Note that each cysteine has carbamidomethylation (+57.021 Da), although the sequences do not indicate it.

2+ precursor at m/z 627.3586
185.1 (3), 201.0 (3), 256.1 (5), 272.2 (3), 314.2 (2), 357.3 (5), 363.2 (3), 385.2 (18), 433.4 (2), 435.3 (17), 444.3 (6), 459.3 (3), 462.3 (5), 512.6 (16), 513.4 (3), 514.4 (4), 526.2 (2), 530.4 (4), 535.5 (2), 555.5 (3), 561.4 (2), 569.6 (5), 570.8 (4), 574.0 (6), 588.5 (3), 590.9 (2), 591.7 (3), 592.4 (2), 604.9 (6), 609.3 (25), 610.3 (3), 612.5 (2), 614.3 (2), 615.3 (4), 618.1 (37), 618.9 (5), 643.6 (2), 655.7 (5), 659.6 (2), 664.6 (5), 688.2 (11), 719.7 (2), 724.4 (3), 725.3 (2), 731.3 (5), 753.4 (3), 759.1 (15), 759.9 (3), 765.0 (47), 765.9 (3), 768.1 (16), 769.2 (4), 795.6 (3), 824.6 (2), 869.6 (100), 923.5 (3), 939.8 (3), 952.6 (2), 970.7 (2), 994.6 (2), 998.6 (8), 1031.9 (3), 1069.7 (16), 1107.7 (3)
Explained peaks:
b2: 185.1
b3: 256.1
a4: 357.3
b4: 385.2
y8++: 435.3
y4: 459.3
y5-H2O: 512.6
y5: 530.4
p-H2O++: 618.1
b7: 724.4
b8: 795.6
y8: 869.6
b9: 923.5
b10: 994.6
y9: 998.6
y10: 1069.7
b11: 1107.7
Proposed sequence: LAAEPELAQALK, high
Mods: none
Molecular formula: C56H96N14O18
Error: -0.0 ppm
Share of listed intensity explained: 49%
Backbone bonds with an ion: 8 of 11
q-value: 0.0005
From protein: Alanine dehydrogenase (ald, Q08352)
Residues: 96-107
Species: Bacillus subtilis
Observed mass: 1252.703 Da
Specificity: one end was not made by the enzyme

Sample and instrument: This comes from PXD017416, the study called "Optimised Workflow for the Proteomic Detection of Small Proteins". Sampled organism(s): Bacillus subtilis subsp. subtilis str. 168. Sample details: strain: 168 trp+; material: cells; extract: trypsin digest; method: LTQ Orbitrap Elite, CID. Digestion enzyme: trypsin. The data were collected using CID fragmentation. Fragment masses are of low resolution, good to about 0.5 m/z.